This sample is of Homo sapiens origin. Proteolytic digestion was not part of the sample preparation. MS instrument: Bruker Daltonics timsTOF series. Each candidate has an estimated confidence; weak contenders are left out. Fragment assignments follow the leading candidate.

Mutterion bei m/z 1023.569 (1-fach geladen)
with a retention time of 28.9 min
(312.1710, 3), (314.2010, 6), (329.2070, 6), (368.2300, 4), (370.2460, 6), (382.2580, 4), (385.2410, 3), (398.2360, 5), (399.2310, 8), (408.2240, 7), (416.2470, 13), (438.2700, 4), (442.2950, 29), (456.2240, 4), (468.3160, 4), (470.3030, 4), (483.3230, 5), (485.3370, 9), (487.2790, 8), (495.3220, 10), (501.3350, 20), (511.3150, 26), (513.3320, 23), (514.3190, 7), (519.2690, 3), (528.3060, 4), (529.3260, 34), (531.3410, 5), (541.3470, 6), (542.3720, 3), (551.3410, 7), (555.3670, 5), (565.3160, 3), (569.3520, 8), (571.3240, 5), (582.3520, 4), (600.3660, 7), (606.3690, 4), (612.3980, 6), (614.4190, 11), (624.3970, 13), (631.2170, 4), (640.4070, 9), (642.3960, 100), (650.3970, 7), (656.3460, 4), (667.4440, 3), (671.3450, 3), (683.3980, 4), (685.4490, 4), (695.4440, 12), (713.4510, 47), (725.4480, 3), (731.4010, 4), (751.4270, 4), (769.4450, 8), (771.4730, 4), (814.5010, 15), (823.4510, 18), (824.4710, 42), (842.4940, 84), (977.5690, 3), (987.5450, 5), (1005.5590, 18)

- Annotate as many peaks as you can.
  823.4510 (y7+) | 416.2470 (b4+) | 529.3260 (b5+) | 713.4510 (b7+) | 842.4940 (b8+) | 398.2360 (b4-H2O+) | 511.3150 (b5-H2O+) | 624.3970 (b6-H2O+) | 695.4440 (b7-H2O+) | 824.4710 (b8-H2O+) | 501.3350 (a5+) | 685.4490 (a7+) | 814.5010 (a8+) | 1005.5590 (parent-H2O+) | 314.2010 (int(SIL)) | 385.2410 (int(SILA)) | 442.2950 (int(KSIL))

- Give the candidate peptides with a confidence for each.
  TVKSILAEY (very high)

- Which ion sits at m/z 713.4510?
  The signal at m/z 713.4510 is annotated b7+: the first 7 residues (TVKSILA), charge 1+.